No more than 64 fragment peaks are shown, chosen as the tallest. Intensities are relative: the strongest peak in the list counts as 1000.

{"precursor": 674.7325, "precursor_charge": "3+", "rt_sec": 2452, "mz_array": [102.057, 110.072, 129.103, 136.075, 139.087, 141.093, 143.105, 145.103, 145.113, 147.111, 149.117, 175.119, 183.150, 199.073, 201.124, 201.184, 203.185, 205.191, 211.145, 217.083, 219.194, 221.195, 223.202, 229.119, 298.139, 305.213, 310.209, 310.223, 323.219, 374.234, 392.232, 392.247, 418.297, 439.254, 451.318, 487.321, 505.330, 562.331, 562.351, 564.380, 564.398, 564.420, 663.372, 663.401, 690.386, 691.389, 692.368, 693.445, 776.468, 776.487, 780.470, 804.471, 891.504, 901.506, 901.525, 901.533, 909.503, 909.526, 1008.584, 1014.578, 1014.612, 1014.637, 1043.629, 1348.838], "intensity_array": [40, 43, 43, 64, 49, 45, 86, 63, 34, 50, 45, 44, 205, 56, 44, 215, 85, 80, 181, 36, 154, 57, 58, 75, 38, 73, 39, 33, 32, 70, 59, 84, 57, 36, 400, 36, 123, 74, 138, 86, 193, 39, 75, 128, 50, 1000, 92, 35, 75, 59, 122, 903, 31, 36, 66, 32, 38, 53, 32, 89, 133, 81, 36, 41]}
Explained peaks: y1+ +K(itraq8) 451.32 | y2+ +I 564.40 | y3+ +E 693.45 | y4+ +S 780.47 | y5+ +E 909.53 | y6+ +V 1008.58 | b1+ +(itraq8)-S 392.25 | b2+ +L 505.33 | b3+ +G 562.35 | b4+ +E 691.39 | b5+ +I 804.47 | b6+ +P 901.53 | b7+ +I 1014.61 | y5-H2O+ 891.50 | b2-H2O+ 487.32 | a4+ 663.40 | a5+ 776.49 | int IP-CO 183.15 | int ES-H2O 199.07 | int VE-CO 201.12 | int IP 211.15 | int ES 217.08 | int VE 229.12 | int PIVE 439.25 | tag ion 305.21
Best candidate: (itraq8)-SLGEIPIVESEIK(itraq8)
Conf.: confident
Molecular formula: C77[13C]14H156N20[15N]2O28 | Theoretical neutral mass: 2021.1870 Da | Precursor mass error: -5.6 ppm | Explained intensity: 63% | Backbone bonds with an ion: 12 of 12 | From protein: Coatomer subunit beta (COPB1, A0ABI7YNT6) | Protein positions: 482-494 | Taxon: Felis catus | Neutral mass: 2021.176 Da | Order not fixed by the main ion series: none

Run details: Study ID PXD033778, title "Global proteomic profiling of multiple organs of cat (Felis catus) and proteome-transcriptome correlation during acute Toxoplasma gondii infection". In terms of species, the sample is from Felis catus. Conditions of this sample: time: 7 days post-infection. Protease used: trypsin. The measurements were made on TripleTOF 5600.